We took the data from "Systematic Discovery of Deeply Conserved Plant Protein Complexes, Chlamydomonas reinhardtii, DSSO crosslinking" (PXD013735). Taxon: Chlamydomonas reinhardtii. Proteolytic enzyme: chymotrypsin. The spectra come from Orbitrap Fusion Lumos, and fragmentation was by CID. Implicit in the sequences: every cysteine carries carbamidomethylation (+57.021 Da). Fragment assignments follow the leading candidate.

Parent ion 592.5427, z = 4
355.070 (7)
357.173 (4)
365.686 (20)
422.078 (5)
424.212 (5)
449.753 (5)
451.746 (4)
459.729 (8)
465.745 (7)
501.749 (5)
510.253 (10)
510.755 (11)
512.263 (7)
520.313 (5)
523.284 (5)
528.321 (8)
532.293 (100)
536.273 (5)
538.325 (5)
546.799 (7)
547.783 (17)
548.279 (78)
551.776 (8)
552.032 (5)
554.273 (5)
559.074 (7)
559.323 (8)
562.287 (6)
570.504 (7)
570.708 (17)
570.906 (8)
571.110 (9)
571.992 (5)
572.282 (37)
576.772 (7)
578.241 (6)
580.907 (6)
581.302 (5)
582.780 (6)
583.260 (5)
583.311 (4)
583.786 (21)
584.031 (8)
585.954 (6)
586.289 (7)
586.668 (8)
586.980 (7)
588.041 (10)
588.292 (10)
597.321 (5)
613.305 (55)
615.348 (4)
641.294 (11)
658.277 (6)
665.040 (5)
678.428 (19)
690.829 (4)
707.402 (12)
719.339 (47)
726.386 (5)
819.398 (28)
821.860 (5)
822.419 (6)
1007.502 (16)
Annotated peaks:
| m/z | ion |
|---|---|
| 357.173 | b6-17(2+) |
| 365.686 | b6(2+) |
| 465.745 | b8(2+) |
| 576.772 | y9(2+) |
| 588.041 | parent-18(4+) |
| 588.292 | parent-18(4+) 13C |
| 641.294 | y10(2+) |
| 690.829 | y11(2+) |
| 719.339 | y12(2+) |
| 819.398 | y14(2+) |
Possible identities:
- CGKRLDSIGVENTEENRRAY | 0.90
Mods: only the fixed ones
Share of listed intensity explained: 19%
Cleavages seen: 5 of 19
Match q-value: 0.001
Protein match: Fructose-bisphosphate aldolase 1, chloroplastic (ALDCHL, Q42690)
Residues: 58-77
Protein's organism: Chlamydomonas reinhardtii